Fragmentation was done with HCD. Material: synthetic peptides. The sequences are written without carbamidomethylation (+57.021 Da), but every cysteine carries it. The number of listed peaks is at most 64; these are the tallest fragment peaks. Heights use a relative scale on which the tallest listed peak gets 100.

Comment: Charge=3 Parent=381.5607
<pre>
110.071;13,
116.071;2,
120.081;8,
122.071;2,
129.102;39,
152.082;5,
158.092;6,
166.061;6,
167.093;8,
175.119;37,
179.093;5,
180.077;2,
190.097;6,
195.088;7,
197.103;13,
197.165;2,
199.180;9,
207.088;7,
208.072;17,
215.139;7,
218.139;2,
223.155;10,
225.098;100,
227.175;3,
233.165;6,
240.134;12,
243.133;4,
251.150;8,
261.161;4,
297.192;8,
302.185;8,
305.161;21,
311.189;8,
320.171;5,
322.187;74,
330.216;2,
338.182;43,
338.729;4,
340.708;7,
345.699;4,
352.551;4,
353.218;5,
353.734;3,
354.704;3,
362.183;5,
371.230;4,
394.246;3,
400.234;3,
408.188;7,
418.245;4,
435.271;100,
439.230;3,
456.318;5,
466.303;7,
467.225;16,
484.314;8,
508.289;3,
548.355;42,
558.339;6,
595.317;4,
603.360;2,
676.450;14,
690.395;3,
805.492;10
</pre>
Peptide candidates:
* SHIEKLIFR (0.99)
Molecular formula: C53H87N15O13 | Theoretical neutral mass: 1141.6608 Da | Matched intensity: 77% | Bond coverage: 8 of 8 | Neutral mass: 1141.660 Da | Order taken from the database: none
Ions assigned:
<pre>
110.071;13 (immonium H),
116.071;2 (none),
120.081;8 (immonium F),
122.071;2 (none),
129.102;39 (none),
152.082;5 (none),
158.092;6 (y(1)-NH3),
166.061;6 (none),
167.093;8 (none),
175.119;37 (y(1)),
179.093;5 (none),
180.077;2 (none),
190.097;6 (none),
195.088;7 (none),
197.103;13 (a(2)),
197.165;2 (none),
199.180;9 (internal LI-CO),
207.088;7 (b(2)-H2O),
208.072;17 (none),
215.139;7 (internal IE-CO),
218.139;2 (y(3)++),
223.155;10 (internal HI-CO),
225.098;100 (b(2)),
227.175;3 (internal LI),
233.165;6 (internal IF-CO),
240.134;12 (none),
243.133;4 (internal IE),
251.150;8 (internal HI),
261.161;4 (internal IF),
297.192;8 (none),
302.185;8 (none),
305.161;21 (y(2)-NH3),
311.189;8 (none),
320.171;5 (b(3)-H2O),
322.187;74 (y(2)),
330.216;2 (y(5)-NH3++),
338.182;43 (b(3)),
338.729;4 (y(5)++),
340.708;7 (none),
345.699;4 (b(6)-H2O++),
352.551;4 (y(8)+++),
353.218;5 (internal IEK-H2O),
353.734;3 (none),
354.704;3 (b(6)++),
362.183;5 (none),
371.230;4 (internal IEK),
394.246;3 (y(6)-H2O++),
400.234;3 (none),
408.188;7 (none),
418.245;4 (y(3)-NH3),
435.271;100 (y(3)),
439.230;3 (a(4)),
456.318;5 (none),
466.303;7 (none),
467.225;16 (b(4)),
484.314;8 (internal IEKL),
508.289;3 (internal HIEK),
548.355;42 (y(4)),
558.339;6 (none),
595.317;4 (b(5)),
603.360;2 (none),
676.450;14 (y(5)),
690.395;3 (b(6)-H2O),
805.492;10 (y(6))
</pre>